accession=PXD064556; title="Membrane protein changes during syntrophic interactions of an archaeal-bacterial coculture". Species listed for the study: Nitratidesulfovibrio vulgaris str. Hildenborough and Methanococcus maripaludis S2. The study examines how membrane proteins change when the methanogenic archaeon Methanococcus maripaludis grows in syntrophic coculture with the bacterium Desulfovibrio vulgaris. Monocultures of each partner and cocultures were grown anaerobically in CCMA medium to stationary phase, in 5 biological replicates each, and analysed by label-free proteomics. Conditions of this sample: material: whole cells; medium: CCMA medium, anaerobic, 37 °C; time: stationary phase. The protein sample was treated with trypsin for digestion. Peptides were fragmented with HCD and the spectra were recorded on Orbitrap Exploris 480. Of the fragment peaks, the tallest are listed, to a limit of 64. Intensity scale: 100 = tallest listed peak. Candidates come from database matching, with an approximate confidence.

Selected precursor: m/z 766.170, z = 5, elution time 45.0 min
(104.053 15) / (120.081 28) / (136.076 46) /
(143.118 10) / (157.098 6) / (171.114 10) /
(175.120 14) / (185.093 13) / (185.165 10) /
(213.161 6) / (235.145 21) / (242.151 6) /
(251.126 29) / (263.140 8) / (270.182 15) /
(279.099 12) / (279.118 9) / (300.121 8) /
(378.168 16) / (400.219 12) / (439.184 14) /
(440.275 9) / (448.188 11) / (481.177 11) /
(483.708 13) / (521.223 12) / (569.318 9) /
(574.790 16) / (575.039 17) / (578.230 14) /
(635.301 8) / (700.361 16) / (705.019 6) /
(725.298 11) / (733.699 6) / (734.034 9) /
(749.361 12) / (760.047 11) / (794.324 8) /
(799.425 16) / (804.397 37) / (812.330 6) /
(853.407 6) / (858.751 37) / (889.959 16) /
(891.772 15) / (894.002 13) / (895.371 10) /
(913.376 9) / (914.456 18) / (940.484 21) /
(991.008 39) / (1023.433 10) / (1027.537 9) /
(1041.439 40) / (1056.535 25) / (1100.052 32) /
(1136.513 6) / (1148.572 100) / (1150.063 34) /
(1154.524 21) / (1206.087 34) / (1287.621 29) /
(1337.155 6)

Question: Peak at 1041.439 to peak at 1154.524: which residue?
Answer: Delta = 113.085; match: leucine or isoleucine (L/I) (residue mass 113.084).

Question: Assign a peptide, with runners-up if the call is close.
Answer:
  MFSDPFSTAGLVYDPSMTTGFRYEVLDVMEHKR (prob. 0.99)

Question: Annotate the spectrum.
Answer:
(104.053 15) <immonium M> / (120.081 28) <immonium F> / (136.076 46) <immonium Y> /
(143.118 10) <int GL-CO> / (157.098 6) <int PS-CO> / (171.114 10) <int GL> /
(175.120 14) <y1> / (185.093 13) <int PS> / (185.165 10) <int LV-CO> /
(213.161 6) <int LV> / (235.145 21) <int VY-CO> / (242.151 6) <int AGL> /
(251.126 29) <a2> / (263.140 8) <int VY> / (270.182 15) <int GLV> /
(279.099 12) <int YD> / (279.118 9) <b2> / (300.121 8) <int SDP> /
(378.168 16) <int VYD> / (400.219 12) <y6²⁺> / (439.184 14) <n/a> /
(440.275 9) <y3> / (448.188 11) <n/a> / (481.177 11) <b4> /
(483.708 13) <n/a> / (521.223 12) <n/a> / (569.318 9) <y4> /
(574.790 16) <n/a> / (575.039 17) <n/a> / (578.230 14) <b5> /
(635.301 8) <n/a> / (700.361 16) <y5> / (705.019 6) <n/a> /
(725.298 11) <b6> / (733.699 6) <y18³⁺> / (734.034 9) <y18³⁺ iso1> /
(749.361 12) <n/a> / (760.047 11) <n/a> / (794.324 8) <b7-H2O> /
(799.425 16) <y6> / (804.397 37) <y20³⁺> / (812.330 6) <b7> /
(853.407 6) <n/a> / (858.751 37) <y21³⁺> / (889.959 16) <y14²⁺> /
(891.772 15) <y22³⁺> / (894.002 13) <n/a> / (895.371 10) <b8-H2O> /
(913.376 9) <b8> / (914.456 18) <y7> / (940.484 21) <y15²⁺> /
(991.008 39) <y16²⁺> / (1023.433 10) <b10-H2O> / (1027.537 9) <y8> /
(1041.439 40) <b10> / (1056.535 25) <y17²⁺> / (1100.052 32) <y18²⁺> /
(1136.513 6) <b11-H2O> / (1148.572 100) <y19²⁺> / (1150.063 34) <n/a> /
(1154.524 21) <b11> / (1206.087 34) <y20²⁺> / (1287.621 29) <y21²⁺> /
(1337.155 6) <y22²⁺>

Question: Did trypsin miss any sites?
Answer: Number missed: 2, directly after R22 and K32.